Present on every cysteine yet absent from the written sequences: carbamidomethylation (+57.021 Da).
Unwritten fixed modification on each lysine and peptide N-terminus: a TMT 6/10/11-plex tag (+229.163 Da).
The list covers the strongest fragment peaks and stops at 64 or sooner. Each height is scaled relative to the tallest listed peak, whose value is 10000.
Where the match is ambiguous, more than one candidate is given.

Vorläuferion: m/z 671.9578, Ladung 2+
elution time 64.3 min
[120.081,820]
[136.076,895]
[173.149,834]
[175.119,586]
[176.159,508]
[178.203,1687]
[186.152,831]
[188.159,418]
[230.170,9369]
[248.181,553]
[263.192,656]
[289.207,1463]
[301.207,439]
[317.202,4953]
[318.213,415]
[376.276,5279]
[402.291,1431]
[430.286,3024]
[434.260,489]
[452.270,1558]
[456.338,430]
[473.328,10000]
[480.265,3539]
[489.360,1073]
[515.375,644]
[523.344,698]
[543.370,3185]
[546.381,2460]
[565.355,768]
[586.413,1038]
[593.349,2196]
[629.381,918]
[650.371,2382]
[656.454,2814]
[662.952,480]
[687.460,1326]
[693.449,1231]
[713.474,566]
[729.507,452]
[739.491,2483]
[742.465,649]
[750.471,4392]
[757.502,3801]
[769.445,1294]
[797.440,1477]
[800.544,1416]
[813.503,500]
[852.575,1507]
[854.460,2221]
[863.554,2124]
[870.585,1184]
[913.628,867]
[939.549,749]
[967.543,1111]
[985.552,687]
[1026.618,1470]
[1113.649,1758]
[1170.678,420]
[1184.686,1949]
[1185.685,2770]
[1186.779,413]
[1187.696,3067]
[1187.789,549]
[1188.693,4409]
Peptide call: SIILTIPK
Estimated confidence: 0.99
Next best: none in contention
Calculated mass: 1341.9001 Da
Species: Mus musculus
Matched peaks: 230.170 intact tag, 289.207 a1, 317.202 b1, 376.276 y1, 402.291 a2, 430.286 b2, 473.328 y2, 515.375 a3, 543.370 b3, 586.413 y3, 656.454 b4, 662.952 precursor-H2O^2, 687.460 y4, 729.507 a5, 739.491 b5-H2O, 757.502 b5, 800.544 y5, 852.575 b6-H2O, 870.585 b6, 913.628 y6

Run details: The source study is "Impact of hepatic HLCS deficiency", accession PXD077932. Species: Mus musculus. Sample details: run type: fraction series; material: liver; genotype: Hlcs floxed; time: 24 h fasted; tmt mix: eGFP-injected control and iCre-injected Hlcs liver knockout; fraction: 24. Enzyme: trypsin. The mass spectrometer used was Orbitrap Fusion Lumos, with HCD as the fragmentation method.